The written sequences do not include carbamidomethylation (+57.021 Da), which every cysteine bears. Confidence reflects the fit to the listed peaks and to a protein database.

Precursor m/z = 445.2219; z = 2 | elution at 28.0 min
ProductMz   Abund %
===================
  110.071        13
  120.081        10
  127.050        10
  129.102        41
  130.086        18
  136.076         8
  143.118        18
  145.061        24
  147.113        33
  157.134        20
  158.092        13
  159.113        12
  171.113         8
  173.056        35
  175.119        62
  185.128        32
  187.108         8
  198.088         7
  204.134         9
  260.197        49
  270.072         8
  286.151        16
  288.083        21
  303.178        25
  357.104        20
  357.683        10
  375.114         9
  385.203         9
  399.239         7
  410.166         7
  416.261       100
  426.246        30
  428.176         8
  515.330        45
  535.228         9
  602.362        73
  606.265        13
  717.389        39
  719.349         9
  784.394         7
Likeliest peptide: DGDSVLQR (near certain)
Modifications: none
Molecular formula: C35H60N12O15
Error: -1.0 ppm
Matched intensity: 58%
Bond coverage: 6 of 7
Protein: DENN domain-containing protein 1C (DENND1C, Q8IV53)
Position in protein: 470-477
Taxon: Homo sapiens
Order taken from the database: D1-G2
Labelled peaks: 175.119 (y1), 303.178 (y2), 416.261 (y3), 515.330 (y4), 602.362 (y5), 717.389 (y6), 173.056 (b2), 288.083 (b3), 375.114 (b4), 158.092 (y1-NH3), 286.151 (y2-NH3), 399.239 (y3-NH3), 270.072 (b3-H2O), 357.104 (b4-H2O), 145.061 (a2), 159.113 (internal-SV-CO), 187.108 (internal-SV)

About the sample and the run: Organism: Homo sapiens. The sample: clinical group: histologically normal; time: adult; material: B cells; extract: SDS-PAGE gel protein fractionation; method: gel fractionation, LTQ Orbitrap Elite; fraction: 07. The digestion used trypsin. These are HCD spectra.